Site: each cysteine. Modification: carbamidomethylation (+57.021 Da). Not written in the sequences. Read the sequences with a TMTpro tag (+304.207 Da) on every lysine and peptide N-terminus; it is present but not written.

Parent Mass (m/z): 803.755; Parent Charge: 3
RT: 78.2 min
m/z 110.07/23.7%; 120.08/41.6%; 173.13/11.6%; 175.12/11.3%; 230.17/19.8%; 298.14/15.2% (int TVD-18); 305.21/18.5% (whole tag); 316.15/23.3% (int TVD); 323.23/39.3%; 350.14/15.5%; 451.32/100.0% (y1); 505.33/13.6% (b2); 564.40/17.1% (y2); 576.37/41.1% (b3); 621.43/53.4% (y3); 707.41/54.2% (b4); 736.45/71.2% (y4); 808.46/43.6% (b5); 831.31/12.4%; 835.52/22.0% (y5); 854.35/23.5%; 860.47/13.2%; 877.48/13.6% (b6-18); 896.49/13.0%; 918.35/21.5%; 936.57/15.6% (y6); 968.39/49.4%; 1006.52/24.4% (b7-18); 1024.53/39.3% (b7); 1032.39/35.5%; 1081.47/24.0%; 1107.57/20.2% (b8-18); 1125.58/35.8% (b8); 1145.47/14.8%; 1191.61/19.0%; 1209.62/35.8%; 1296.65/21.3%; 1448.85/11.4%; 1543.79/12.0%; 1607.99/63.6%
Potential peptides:
  SIAMTSETTSCTVDGLK [confident, 99%]
Modifications: only the fixed ones
Molecular formula: C88[13C]14H175N21[15N]4O36S2
Theoretical neutral mass: 2408.2424 Da
Matched intensity: 54%
Cleavages seen: 12 of 16
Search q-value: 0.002
Protein match: Rab proteins geranylgeranyltransferase component A 1 (Chm, P37727)
Residues: 337-353
Taxon: Rattus norvegicus

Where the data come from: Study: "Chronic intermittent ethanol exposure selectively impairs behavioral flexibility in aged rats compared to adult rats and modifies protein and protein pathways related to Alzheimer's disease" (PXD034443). The sample originates from Rattus norvegicus. Sample details: material: hippocampus; time: young adult (8 weeks old at start); tmt mix: ethanol gavage and water gavage rats; fraction: 1. The digestion used trypsin. Recorded on Q Exactive HF.